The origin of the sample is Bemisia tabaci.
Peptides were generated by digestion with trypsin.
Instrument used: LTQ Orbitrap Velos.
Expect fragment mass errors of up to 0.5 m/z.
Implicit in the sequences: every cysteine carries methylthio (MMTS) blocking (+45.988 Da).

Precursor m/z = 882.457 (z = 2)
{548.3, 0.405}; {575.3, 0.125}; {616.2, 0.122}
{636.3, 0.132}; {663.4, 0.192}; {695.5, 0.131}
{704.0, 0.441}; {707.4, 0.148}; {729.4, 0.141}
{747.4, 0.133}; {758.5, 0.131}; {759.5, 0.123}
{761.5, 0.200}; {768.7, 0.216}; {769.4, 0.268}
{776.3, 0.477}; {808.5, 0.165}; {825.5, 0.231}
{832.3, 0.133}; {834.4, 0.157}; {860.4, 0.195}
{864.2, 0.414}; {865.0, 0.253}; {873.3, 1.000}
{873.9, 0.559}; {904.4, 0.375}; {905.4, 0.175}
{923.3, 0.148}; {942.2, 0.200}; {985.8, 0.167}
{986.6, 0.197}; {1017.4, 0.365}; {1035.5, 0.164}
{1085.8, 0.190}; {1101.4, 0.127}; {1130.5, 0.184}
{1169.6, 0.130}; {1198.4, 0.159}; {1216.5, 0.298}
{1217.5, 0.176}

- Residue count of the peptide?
  It contains 15 residues.

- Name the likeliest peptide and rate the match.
  EIDEFLLKLDGTENK
Estimated probability: 99%

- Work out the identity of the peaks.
  y5 = 548.3; b5-H2O = 616.2; y6 = 663.4; y12++ = 704.0; b6 = 747.4; y13++ = 761.5; y7 = 776.3; b7 = 860.4; precursor-H2O++ = 873.3; y8 = 904.4; y8 isotope = 905.4; y9 = 1017.4; b9 = 1101.4; y10 = 1130.5; b10-H2O = 1198.4; b10 = 1216.5; b10 isotope = 1217.5